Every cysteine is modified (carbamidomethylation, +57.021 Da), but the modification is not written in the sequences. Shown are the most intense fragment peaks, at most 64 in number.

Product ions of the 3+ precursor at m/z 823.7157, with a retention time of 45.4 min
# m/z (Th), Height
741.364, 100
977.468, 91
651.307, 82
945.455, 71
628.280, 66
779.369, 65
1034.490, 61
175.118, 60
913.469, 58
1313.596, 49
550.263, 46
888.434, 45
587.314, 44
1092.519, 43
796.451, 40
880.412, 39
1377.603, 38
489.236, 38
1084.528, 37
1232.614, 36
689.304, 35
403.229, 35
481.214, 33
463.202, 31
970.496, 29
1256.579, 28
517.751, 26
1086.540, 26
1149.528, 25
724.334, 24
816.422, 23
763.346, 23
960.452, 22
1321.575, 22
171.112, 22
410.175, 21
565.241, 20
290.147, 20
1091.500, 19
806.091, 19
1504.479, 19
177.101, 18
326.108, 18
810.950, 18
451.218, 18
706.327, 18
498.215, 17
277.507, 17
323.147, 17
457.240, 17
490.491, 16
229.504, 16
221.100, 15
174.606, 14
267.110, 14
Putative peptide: ANHSAFLFGFGDGGGGPTQTM(+15.99)LDR
P(correct): 99%
Modifications: oxidation on M21; Elemental formula: C107H157N31O35S; Theoretical neutral mass: 2468.1179 Da; Error: +3.0 ppm; Matched intensity: 77%; Bonds covered: 20 of 23; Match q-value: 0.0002; Species: Homo sapiens; Neutral mass: 2468.125 Da; Order taken from the database: A1-H3, D12-G13
Identified fragments: 741.36 -> b7; 977.47 -> y8; 651.31 -> y5; 945.46 -> b9; 628.28 -> b6; 779.37 -> y6; 1034.49 -> y9; 175.12 -> y1; 913.47 -> y8-CH4SO; 1313.60 -> y14-CH4SO; 550.26 -> y4; 888.43 -> b8; 587.31 -> y5-CH4SO; 1092.52 -> b10; 880.41 -> y7; 1377.60 -> y14; 489.24 -> y8²⁺; 1084.53 -> y11-CH4SO; 689.30 -> y14²⁺; 403.23 -> y3; 481.21 -> b5; 463.20 -> b5-H2O; 970.50 -> y9-CH4SO; 1256.58 -> y13-CH4SO; 517.75 -> y9²⁺; 1149.53 -> b11; 724.33 -> b7-NH3; 816.42 -> y7-CH4SO; 1321.58 -> b13; 410.18 -> b4; 290.15 -> y2; 1091.50 -> y10; 323.15 -> b3; 457.24 -> y8-CH4SO²⁺

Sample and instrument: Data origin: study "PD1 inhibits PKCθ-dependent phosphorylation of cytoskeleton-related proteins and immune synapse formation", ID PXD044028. This one is from Homo sapiens. Conditions of this sample: material: primary CD4 T cells; extract: anti-PKCθ immunoprecipitation. The peptides result from digestion with trypsin.